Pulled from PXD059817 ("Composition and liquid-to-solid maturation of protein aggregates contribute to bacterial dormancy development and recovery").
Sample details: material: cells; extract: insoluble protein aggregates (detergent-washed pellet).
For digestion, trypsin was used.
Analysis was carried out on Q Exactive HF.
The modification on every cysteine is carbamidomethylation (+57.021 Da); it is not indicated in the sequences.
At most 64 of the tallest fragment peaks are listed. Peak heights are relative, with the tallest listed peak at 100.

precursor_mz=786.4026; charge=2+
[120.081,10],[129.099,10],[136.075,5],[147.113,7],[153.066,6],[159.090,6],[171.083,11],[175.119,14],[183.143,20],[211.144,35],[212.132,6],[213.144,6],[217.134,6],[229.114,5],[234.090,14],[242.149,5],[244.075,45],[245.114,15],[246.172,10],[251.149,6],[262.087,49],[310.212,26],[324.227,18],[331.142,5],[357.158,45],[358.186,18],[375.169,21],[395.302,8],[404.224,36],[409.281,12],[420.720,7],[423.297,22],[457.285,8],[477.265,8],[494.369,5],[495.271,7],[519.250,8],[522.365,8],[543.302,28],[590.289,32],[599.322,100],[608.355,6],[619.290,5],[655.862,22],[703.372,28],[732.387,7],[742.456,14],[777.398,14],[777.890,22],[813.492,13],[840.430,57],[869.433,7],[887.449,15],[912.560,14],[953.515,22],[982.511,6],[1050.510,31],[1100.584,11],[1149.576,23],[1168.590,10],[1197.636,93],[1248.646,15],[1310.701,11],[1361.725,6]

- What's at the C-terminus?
  It is arginine (R).

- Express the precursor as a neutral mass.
  Subtract 1.00728 from the m/z and multiply the result by 2: 1570.791 Da.

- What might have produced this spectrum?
  CTLPFLHIADATGR, probability 0.99

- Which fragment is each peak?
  [(120.08, "imm. F"), (175.12, "y(1)+"), (211.14, "internal-LP"), (234.09, "a(2)+"), (244.08, "b(2)-H2O+"), (251.15, "internal-LH"), (262.09, "b(2)+"), (357.16, "b(3)-H2O+"), (375.17, "b(3)+"), (404.22, "y(4)+"), (420.72, "y(8)++"), (477.27, "y(9)++"), (495.27, "internal-PFLH"), (519.25, "y(5)+"), (590.29, "y(6)+"), (599.32, "y(11)++"), (608.36, "internal-PFLHI"), (619.29, "b(5)+"), (655.86, "y(12)++"), (703.37, "y(7)+"), (777.40, "precursor-H2O++"), (777.89, "precursor-NH3++"), (840.43, "y(8)+"), (869.43, "b(7)+"), (953.52, "y(9)+"), (982.51, "b(8)+"), (1100.58, "y(10)+"), (1168.59, "b(10)+"), (1197.64, "y(11)+")]

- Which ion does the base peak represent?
  The peak at m/z 599.322 is the ion y(11)++, which here means the last 11 residues (PFLHIADATGR), charge 2+.

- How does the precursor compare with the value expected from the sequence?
  The error is -1.2 ppm relative to the theoretical m/z of 786.4036.